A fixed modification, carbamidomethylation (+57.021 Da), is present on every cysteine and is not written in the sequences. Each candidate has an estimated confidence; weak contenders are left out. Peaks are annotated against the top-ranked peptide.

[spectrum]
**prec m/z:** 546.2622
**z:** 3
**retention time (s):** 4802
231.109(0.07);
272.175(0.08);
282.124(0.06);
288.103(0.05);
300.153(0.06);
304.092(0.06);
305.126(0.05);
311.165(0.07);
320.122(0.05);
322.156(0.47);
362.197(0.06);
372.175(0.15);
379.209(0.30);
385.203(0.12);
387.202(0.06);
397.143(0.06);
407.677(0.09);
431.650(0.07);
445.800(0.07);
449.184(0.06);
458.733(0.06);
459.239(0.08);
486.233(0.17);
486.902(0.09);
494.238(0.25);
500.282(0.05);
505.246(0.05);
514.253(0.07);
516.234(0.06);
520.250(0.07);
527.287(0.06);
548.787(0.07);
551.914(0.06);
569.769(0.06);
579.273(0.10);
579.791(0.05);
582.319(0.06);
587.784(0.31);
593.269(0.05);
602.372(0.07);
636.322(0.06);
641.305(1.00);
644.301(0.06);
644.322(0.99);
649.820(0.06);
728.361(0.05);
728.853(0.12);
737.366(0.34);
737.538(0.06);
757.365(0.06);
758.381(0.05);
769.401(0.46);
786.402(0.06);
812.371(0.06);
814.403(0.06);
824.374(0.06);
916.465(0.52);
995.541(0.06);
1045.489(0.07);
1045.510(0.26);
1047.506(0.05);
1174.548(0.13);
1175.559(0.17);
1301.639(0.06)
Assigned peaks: 320.12 int(FDG); 322.16 a2; 372.18 int(LEE); 379.21 y3; 385.20 y6 2+; 458.73 y7 2+; 494.24 y4; 514.25 y8-H2O 2+; 579.27 y9-NH3 2+; 587.78 y9 2+; 641.31 y5; 644.32 y10 2+; 728.36 y11-H2O 2+; 728.85 y11-NH3 2+; 737.37 y11 2+; 769.40 y6; 916.47 y7; 1045.51 y8; 1174.55 y9; 1175.56 y9 isotope
Peptide candidates:
- YWLEEFKFDGFR	near certain
Mods: none | Chemical formula: C81H105N17O20 | Calculated monoisotopic mass: 1635.7722 Da | Share of listed intensity explained: 67% | Cleavages seen: 9 of 11 | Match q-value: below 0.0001

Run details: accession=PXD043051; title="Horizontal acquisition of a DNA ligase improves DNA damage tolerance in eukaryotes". The sample was prepared from Adineta vaga. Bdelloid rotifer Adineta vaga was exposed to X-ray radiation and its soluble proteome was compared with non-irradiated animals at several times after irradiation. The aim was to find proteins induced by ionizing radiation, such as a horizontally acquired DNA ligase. Experimental condition: material: whole animal soluble protein extract. Proteins were cut into peptides with trypsin. What were the spectra measured on? timsTOF Pro.